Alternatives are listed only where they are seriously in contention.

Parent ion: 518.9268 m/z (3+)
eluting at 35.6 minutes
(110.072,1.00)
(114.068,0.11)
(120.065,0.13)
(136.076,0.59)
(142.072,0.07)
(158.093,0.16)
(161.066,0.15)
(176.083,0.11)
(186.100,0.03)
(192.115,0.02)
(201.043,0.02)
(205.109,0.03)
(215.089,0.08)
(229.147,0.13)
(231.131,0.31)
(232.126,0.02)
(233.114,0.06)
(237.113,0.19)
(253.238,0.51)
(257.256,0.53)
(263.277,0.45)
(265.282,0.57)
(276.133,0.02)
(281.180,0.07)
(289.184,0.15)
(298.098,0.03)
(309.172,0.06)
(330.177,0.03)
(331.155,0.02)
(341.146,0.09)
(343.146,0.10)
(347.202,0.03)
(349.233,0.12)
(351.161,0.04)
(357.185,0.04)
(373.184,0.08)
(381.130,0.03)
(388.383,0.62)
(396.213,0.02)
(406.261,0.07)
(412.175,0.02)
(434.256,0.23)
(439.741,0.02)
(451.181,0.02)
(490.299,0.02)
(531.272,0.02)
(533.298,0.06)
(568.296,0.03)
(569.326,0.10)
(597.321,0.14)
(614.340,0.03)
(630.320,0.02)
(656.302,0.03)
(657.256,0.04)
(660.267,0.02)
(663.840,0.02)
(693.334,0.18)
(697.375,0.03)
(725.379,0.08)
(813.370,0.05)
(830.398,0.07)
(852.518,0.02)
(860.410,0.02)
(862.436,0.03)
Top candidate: [TMTpro]-EYQHC[Carbamidomethyl]VSTAR (99%)
PTMs: a TMTpro tag on the N-terminus and carbamidomethylation on C5; Formula: C59[13C]7H104N18[15N]2O21S; Calculated monoisotopic mass: 1553.7581 Da; Intensity explained: 35%; Bond coverage: 6 of 9; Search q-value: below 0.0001; From protein: MICOS complex subunit MIC25 isoform X3 (Chchd6, A0A9J7GHU2); Protein's organism: Cricetulus griseus; Residues the ladder does not order: V6-S7, T8-R10
Peak assignments:
mz,ion
110.072,Imm-H
136.076,Imm-Y
158.093,y1-17
330.177,y3-17
347.202,y3
406.261,a1
434.256,b1
533.298,y5
569.326,a2
597.321,b2
693.334,y6
697.375,a3
725.379,b3
813.370,y7-17
830.398,y7
862.436,b4

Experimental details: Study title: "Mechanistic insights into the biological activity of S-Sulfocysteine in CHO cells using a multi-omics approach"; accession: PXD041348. Sample origin: Cricetulus griseus. The sample: run type: fraction series; strain: CHO-K1 GS; material: cells; extract: tryptic peptides, high pH reversed-phase fraction; fraction: fraction 3. Proteins were cut into peptides with trypsin. Mass spectrometer: timsTOF Pro.